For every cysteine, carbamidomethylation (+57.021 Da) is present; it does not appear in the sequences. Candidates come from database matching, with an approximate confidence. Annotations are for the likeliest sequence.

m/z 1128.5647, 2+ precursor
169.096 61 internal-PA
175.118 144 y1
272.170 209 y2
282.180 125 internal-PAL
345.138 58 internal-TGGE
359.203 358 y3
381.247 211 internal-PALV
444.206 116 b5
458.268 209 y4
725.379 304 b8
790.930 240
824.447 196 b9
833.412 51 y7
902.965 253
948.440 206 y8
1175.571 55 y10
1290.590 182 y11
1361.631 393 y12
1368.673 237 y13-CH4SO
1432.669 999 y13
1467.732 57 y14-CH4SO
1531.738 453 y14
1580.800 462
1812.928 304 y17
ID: VTGGEPALVAADQVDLM(+15.99)DVSPR, 99%
Mods: oxidation on M17; Error: +2.0 ppm; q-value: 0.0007; Precursor neutral mass: 2255.115 Da

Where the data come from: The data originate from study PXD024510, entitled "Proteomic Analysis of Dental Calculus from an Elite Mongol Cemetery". Experimental condition: organism: Homo sapiens; material: dental calculus (archaeological); extract: SP3 protein extraction, trypsin digest. The protease here was trypsin. The measurements were made on Q Exactive.